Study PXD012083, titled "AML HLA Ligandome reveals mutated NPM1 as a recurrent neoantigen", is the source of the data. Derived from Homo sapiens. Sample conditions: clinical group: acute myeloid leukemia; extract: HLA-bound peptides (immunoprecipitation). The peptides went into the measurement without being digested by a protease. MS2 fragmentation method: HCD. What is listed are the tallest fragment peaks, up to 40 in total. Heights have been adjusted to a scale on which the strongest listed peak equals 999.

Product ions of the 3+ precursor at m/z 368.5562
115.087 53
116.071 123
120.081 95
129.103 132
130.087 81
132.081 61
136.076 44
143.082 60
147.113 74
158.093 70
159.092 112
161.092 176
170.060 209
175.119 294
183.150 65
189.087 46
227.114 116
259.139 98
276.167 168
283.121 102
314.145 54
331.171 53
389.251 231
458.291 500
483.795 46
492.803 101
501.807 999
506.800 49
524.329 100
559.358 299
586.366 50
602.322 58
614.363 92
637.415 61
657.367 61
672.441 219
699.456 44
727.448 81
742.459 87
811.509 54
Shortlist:
1. TSSRIGLLTR, probability 0.99
PTMs: none | Mass error: +0.8 ppm | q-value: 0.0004 | Protein match: DNA replication licensing factor MCM6 (MCM6, Q14566) | Position in protein: 127-136 | Species: Homo sapiens | Observed mass: 1102.647 Da | Order not shown by the fragments: S3-R4
Peak identities:
| m/z | ion |
|---|---|
| 175.119 | y1 |
| 276.167 | y2 |
| 389.251 | y3 |
| 559.358 | y5 |
| 672.441 | y6 |
| 458.291 | y8++ |
| 501.807 | y9++ |
| 189.087 | b2 |
| 602.322 | b6 |
| 158.093 | y1-NH3 |
| 259.139 | y2-NH3 |
| 811.509 | y7-NH3 |
| 492.803 | y9-H2O++ |
| 161.092 | a2 |
| 331.171 | int(SSR) |